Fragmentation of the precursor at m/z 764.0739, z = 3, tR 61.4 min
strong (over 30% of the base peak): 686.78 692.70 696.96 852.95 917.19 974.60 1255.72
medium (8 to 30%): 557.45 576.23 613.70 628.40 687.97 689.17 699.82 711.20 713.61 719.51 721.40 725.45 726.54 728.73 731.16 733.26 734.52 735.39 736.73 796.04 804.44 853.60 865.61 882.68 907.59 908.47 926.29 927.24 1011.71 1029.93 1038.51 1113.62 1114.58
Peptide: VDQDQNVVHPQLLS[+27.9949]LTSQLK [very likely, 85%]
Mods: formylation on S14; Calculated mass: 2289.1965 Da; Mass error: +1.5 ppm; Explained intensity: 44%; Measured neutral mass: 2289.200 Da
Fragment annotation:
y5	576.23
y7	804.44
y11	1255.72
y11^2	628.40
y12^2	696.96
y14^2	796.04
y15^2	852.95
y16^2	917.19
y17^2	974.60
y18^2	1038.51
y18^3	692.70
y19^3	731.16

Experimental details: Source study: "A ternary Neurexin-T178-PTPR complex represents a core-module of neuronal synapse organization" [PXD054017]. Species in the dataset: Mus musculus and Rattus norvegicus. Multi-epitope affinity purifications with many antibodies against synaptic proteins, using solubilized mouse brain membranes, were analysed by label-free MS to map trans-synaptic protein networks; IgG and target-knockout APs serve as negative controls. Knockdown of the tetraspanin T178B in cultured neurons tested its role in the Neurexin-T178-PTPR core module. The protein sample was treated with trypsin for digestion. The fragment scans are low resolution (about ±0.5 m/z).